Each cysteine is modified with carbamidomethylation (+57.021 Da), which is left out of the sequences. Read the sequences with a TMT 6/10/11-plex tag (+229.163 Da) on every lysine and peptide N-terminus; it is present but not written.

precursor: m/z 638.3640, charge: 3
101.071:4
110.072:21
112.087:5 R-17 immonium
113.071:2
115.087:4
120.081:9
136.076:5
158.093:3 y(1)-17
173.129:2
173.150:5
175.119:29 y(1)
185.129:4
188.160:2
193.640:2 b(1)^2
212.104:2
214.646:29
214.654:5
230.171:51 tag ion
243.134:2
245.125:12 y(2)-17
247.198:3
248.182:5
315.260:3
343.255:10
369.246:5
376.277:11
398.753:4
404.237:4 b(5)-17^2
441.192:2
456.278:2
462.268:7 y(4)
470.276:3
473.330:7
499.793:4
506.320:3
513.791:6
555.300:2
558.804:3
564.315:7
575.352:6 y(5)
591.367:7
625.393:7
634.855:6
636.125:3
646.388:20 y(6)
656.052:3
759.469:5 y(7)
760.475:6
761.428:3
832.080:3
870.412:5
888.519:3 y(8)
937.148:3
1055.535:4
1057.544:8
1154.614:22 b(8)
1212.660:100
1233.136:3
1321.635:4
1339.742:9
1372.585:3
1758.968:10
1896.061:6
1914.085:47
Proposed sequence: RPLNNNSEIALSLSR (prob. 99%)
Modifications: only the fixed ones | Chemical formula: C78[13C]4H142N25[15N]O26 | Calculated monoisotopic mass: 1912.0693 Da | Error: +0.4 ppm | Intensity explained: 29% | Organism: Homo sapiens

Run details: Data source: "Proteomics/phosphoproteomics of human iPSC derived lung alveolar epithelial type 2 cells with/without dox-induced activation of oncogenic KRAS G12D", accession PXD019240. The sample was obtained from Homo sapiens. Sample details: strain: iPSC line with NKX2-1 GFP and SFTPC tdTomato reporters; material: iPSC-derived alveolar epithelial type 2 cells; genotype: doxycycline-inducible KRAS G12D in AAVS1; extract: whole proteome; tmt mix: doxycycline vs vehicle. Protease for the digest: trypsin. These spectra were measured on Q Exactive HF-X. Fragment peaks have been charge-reduced to 1+ wherever their charge could be determined.